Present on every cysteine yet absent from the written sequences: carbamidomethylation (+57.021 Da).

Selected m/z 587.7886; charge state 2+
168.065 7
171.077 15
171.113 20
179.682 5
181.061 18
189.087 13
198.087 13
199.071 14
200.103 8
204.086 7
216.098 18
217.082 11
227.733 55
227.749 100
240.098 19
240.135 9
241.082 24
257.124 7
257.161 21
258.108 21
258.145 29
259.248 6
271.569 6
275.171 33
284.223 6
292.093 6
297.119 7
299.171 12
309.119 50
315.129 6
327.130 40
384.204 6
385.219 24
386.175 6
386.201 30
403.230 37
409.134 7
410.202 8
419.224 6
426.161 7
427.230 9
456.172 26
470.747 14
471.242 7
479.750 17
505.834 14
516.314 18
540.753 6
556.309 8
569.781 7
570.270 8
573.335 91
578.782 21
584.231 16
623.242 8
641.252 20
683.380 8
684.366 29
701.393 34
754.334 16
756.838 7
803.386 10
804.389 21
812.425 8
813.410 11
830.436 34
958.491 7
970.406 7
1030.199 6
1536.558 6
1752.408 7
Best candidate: ESQEQGLQQK - firm, 99%
Modified residues: none | Formula: C47H79N15O20 | Monoisotopic mass: 1173.5626 Da | Error: +0.1 ppm | Matched intensity: 62% | Bonds covered: 7 of 9 | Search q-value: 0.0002 | Precursor neutral mass: 1173.563 Da | Order not fixed by the main ion series: E1-S2, Q9-K10
Fragment ions:
- GL internal, 171.113
- a2, 189.087
- SQ-18 internal, 198.087
- b2-18, 199.071
- SQ internal, 216.098
- b2, 217.082
- QE-18 internal, 240.098
- QQ internal, 257.124
- y2-18, 257.161
- QE internal, 258.108
- y2-17, 258.145
- y2, 275.171
- EQG-18 internal, 297.119
- QGL internal, 299.171
- EQG internal, 315.129
- b3-18, 327.130
- y3-18, 385.219
- y3-17, 386.201
- y3, 403.230
- QGLQ internal, 427.230
- b4-18, 456.172
- y8-18^2, 470.747
- y8-17^2, 471.242
- y8^2, 479.750
- y4, 516.314
- y5-17, 556.309
- y5, 573.335
- precursor-18^2, 578.782
- b5-18, 584.231
- b6-18, 641.252
- y6-17, 684.366
- y6, 701.393
- b7-18, 754.334
- y7-18, 812.425
- y7-17, 813.410
- y7, 830.436
- y8, 958.491

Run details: The proteins underwent trypsin digestion. Fragmentation method: HCD.